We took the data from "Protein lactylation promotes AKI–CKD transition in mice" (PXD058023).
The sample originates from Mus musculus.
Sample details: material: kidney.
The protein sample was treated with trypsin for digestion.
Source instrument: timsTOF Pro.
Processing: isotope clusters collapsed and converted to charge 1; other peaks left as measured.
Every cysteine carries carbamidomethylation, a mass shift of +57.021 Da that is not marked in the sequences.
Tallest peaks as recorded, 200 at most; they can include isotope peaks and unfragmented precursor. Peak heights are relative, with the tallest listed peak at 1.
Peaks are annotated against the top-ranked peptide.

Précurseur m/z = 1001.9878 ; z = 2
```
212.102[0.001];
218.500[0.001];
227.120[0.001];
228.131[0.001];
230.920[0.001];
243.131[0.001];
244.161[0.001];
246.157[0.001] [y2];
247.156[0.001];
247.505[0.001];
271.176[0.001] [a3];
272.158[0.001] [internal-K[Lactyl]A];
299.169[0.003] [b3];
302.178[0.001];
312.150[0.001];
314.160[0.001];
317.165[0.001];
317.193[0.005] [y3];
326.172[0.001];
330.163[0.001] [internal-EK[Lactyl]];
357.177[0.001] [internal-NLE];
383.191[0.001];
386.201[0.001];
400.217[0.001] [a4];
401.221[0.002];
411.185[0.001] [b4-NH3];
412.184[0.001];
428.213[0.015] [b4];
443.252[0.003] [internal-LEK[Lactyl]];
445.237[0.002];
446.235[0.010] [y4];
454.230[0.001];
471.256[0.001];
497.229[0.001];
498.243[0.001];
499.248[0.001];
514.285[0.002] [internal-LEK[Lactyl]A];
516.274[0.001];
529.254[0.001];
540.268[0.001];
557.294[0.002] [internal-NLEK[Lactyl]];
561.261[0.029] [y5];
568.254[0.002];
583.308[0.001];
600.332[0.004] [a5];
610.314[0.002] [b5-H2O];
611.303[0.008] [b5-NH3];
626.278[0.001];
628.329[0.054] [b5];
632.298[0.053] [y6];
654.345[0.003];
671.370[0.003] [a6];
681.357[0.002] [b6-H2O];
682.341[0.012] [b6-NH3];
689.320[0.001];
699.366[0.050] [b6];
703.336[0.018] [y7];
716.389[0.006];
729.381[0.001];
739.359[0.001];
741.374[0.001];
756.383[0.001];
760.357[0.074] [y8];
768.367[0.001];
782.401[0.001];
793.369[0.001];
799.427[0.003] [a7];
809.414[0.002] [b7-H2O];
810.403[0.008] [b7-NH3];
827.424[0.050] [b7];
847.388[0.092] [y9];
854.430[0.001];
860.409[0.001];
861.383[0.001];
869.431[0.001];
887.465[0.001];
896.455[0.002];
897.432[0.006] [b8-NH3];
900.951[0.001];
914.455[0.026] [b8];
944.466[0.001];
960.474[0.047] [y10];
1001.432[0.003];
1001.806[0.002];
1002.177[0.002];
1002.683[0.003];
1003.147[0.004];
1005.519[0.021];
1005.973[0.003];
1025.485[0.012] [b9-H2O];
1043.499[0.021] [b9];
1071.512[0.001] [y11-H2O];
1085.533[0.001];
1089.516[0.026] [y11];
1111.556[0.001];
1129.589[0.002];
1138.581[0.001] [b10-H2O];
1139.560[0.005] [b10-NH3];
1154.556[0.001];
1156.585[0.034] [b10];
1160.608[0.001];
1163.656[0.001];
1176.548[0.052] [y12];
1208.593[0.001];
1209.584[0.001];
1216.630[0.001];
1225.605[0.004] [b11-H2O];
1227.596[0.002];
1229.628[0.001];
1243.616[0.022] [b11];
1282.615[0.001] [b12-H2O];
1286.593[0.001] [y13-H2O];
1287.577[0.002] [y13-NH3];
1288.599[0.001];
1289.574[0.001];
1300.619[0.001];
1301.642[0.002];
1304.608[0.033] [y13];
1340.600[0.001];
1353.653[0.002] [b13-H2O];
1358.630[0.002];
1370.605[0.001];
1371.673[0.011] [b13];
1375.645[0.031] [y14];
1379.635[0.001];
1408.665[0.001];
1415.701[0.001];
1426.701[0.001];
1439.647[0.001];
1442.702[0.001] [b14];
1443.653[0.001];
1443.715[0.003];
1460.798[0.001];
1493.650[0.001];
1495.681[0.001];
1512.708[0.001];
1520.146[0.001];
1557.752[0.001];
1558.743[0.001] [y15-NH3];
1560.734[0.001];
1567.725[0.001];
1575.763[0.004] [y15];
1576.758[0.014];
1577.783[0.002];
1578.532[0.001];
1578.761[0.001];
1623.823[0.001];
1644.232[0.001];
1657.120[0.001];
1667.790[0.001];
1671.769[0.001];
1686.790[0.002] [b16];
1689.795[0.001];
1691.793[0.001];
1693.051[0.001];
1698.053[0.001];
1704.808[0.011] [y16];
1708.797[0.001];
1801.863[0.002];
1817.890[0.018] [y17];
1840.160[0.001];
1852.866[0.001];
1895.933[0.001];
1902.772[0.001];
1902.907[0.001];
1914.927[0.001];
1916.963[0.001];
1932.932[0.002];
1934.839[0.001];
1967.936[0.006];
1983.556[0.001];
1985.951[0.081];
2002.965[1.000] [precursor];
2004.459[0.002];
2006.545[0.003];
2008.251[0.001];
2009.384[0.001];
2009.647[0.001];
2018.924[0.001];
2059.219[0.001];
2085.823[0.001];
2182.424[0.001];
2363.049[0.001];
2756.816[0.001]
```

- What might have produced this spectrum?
  ANLEK[Lactyl]AQSELSGAADEAAR 90%

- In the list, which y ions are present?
  y2, y3, y4, y5, y6, y7, y8, y9, y10, y11, y12, y13, y14, y15, y16 and y17.

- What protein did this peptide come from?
  ATP synthase F(1) complex subunit delta, mitochondrial (Atp5f1d, Q9D3D9), residues 132 to 150.